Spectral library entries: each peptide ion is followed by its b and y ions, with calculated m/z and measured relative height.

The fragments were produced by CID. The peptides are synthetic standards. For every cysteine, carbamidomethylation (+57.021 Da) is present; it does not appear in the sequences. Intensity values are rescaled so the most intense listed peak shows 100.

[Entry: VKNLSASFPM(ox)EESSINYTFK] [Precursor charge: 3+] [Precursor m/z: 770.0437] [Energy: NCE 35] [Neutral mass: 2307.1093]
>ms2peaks
    271.668|2.0 [b5++]
    294.181|2.0 [y2]
    342.214|3.0 [b3]
    395.229|12.0 [y3]
    436.729|1.0 [y7++]
    455.298|4.0 [b4]
    472.764|2.0 [b9++]
    480.245|1.0 [y8++]
    542.330|6.0 [b5]
    546.281|6.0 [b10++]
    558.292|11.0 [y4]
    609.288|3.0 [y10++]
    610.803|13.0 [b11++]
    613.367|10.0 [b6]
    672.335|23.0 [y5]
    675.324|25.0 [b12++]
    682.806|9.0 [y11++]
    700.399|12.0 [b7]
    718.840|11.0 [b13++]
    731.332|100.0 [y12++]
    762.356|2.0 [b14++]
    785.419|12.0 [y6]
    804.866|13.0 [y13++]
    818.898|6.0 [b15++]
    847.467|64.0 [b8]
    848.382|26.0 [y14++]
    872.451|20.0 [y7]
    875.919|11.0 [b16++]
    883.901|9.0 [y15++]
    927.417|8.0 [y16++]
    944.520|1.0 [b9]
    957.451|23.0 [b17++]
    959.483|26.0 [y8]
    983.959|9.0 [y17++]
    1007.975|14.0 [b18++]
    1040.980|5.0 [y18++]
    1081.509|9.0 [b19++]
    1088.526|10.0 [y9]
    1091.555|6.0 [b10]
    1105.028|1.0 [y19++]
    1217.568|7.0 [y10]
    1220.598|2.0 [b11]
    1364.604|2.0 [y11]

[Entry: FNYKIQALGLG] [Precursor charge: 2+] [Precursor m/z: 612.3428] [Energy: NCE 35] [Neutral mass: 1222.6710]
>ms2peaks
    189.123|3.0 [y2]
    246.145|12.0 [y3]
    262.119|9.0 [b2]
    359.229|11.0 [y4]
    425.182|9.0 [b3]
    430.266|16.0 [y5]
    433.232|1.0 [b7++]
    481.787|4.0 [y9++]
    489.774|6.0 [b8++]
    518.285|43.0 [b9++]
    538.809|6.0 [y10++]
    553.277|14.0 [b4]
    558.325|13.0 [y6]
    574.827|100.0 [b10++]
    666.361|14.0 [b5]
    671.409|6.0 [y7]
    794.420|32.0 [b6]
    799.504|11.0 [y8]
    865.457|22.0 [b7]
    962.567|22.0 [y9]
    978.541|52.0 [b8]
    1035.562|42.0 [b9]

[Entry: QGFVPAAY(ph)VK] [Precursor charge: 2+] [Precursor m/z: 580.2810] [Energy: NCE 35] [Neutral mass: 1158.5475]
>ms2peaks
    246.181|2.0 [y2]
    316.146|4.0 [y5++]
    333.156|9.0 [b3]
    364.673|5.0 [y6++]
    414.207|11.0 [y7++]
    432.224|10.0 [b4]
    487.741|2.0 [y8++]
    489.211|4.0 [y3]
    516.252|1.0 [y9++]
    560.248|3.0 [y4]
    631.285|2.0 [y5]
    728.338|100.0 [y6]
    827.406|11.0 [y7]
    974.475|2.0 [y8]

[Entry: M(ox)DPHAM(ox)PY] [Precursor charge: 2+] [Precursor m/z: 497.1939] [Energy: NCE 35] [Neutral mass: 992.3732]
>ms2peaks
    182.081|4.0 [y1]
    263.070|7.0 [b2]
    279.134|100.0 [y2]
    358.131|5.0 [b6++]
    366.163|1.0 [y6++]
    406.657|20.0 [b7++]
    423.676|1.0 [y7++]
    426.169|5.0 [y3]
    568.218|5.0 [b5]
    715.254|100.0 [b6]
    731.318|18.0 [y6]
    812.307|3.0 [b7]
    846.345|3.0 [y7]

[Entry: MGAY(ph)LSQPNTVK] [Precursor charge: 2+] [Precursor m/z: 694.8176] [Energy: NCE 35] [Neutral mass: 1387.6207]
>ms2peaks
    260.106|6.0 [b3]
    343.695|3.0 [y6++]
    347.229|2.0 [y3]
    387.211|2.0 [y7++]
    443.753|2.0 [y8++]
    503.136|17.0 [b4]
    558.325|100.0 [y5]
    565.268|4.0 [y9++]
    600.787|15.0 [y10++]
    616.220|23.0 [b5]
    629.297|44.0 [y11++]
    686.383|61.0 [y6]
    703.252|2.0 [b6]
    773.415|40.0 [y7]
    831.311|39.0 [b7]
    886.499|29.0 [y8]
    928.363|1.0 [b8]
    1042.406|4.0 [b9]
    1129.529|10.0 [y9]
    1143.454|4.0 [b10]
    1200.566|1.0 [y10]
    1242.522|9.0 [b11]
    1257.588|3.0 [y11]

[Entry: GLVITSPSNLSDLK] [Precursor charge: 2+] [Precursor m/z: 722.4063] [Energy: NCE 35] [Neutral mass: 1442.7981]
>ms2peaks
    260.197|3.0 [y2]
    270.181|16.0 [b3]
    375.224|3.0 [y3]
    383.265|13.0 [b4]
    462.256|7.0 [y4]
    480.753|1.0 [y9++]
    484.313|21.0 [b5]
    531.277|2.0 [y10++]
    571.345|31.0 [b6]
    575.340|3.0 [y5]
    587.819|19.0 [y11++]
    637.354|20.0 [y12++]
    668.398|3.0 [b7]
    689.383|4.0 [y6]
    693.896|12.0 [y13++]
    755.430|1.0 [b8]
    776.415|3.0 [y7]
    869.473|2.0 [b9]
    873.468|100.0 [y8]
    960.500|75.0 [y9]
    982.557|6.0 [b10]
    1061.547|73.0 [y10]
    1069.589|3.0 [b11]
    1174.631|23.0 [y11]
    1184.616|5.0 [b12]
    1297.700|5.0 [b13]

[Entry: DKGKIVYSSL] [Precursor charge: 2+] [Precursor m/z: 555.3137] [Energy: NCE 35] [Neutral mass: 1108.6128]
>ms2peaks
    219.134|21.1 [y2]
    244.129|12.3 [b2]
    271.668|3.5 [b5++]
    301.151|3.5 [b3]
    306.166|10.5 [y3]
    321.203|1.8 [b6++]
    402.734|1.8 [b7++]
    405.242|3.5 [y7++]
    429.246|12.3 [b4]
    433.753|15.8 [y8++]
    446.250|14.0 [b8++]
    469.229|31.6 [y4]
    489.766|93.0 [b9++]
    497.800|100.0 [y9++]
    542.330|21.1 [b5]
    568.298|8.8 [y5]
    641.398|63.1 [b6]
    681.382|10.5 [y6]
    804.461|50.9 [b7]
    809.477|5.3 [y7]
    866.498|70.2 [y8]
    891.493|38.6 [b8]
    978.525|12.3 [b9]